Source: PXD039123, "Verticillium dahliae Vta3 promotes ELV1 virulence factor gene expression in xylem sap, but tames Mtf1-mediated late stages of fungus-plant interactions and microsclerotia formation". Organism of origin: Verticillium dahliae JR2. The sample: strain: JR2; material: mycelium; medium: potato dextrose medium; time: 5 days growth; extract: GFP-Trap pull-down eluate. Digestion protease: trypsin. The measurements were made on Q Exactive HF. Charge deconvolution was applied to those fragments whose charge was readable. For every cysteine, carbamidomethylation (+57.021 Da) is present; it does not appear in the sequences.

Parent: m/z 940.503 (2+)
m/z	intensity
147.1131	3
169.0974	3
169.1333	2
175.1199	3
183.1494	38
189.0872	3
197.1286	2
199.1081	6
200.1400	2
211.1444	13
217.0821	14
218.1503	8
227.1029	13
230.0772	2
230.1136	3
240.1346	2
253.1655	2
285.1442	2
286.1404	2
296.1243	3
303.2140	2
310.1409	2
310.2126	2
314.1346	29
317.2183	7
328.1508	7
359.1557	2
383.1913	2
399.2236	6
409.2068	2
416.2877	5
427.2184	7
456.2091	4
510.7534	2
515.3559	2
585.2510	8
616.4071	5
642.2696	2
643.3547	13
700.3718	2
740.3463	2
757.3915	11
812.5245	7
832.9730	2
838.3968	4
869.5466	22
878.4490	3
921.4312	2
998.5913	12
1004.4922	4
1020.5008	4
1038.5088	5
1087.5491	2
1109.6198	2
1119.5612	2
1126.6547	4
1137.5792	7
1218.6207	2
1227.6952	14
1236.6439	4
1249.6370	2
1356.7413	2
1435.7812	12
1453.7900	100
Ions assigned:
1453.7900	y14
183.1494	internal PI-CO
314.1346	b3
869.5466	y9
217.0821	b2
1227.6952	y12
227.1029	internal EP
211.1444	internal PI
998.5913	y10
1435.7812	y14-H2O
585.2510	internal PETQE
218.1503	y2
328.1508	internal PET
317.2183	y3
812.5245	y8
427.2184	b4
399.2236	a4
199.1081	internal EP-CO
616.4071	y6
416.2877	y4
456.2091	internal PETQ
1126.6547	y11
189.0872	a2
147.1131	y1
230.1136	internal TQ
296.1243	b3-H2O
383.1913	internal EGPV
642.2696	internal PETQEG
286.1404	a3
1109.6198	y11-NH3
169.1333	internal PV-CO
1356.7413	y13
197.1286	internal PV
359.1557	internal ETQ
310.1409	internal PET-H2O
515.3559	y5
200.1400	y2-H2O
409.2068	b4-H2O
Possible peptides: {"SEPIPETQEGPVTVVVAK": "99%"}
Modifications: none | Precursor neutral mass: 1878.991 Da | Residues the ladder does not order: S1-E2, P11-V12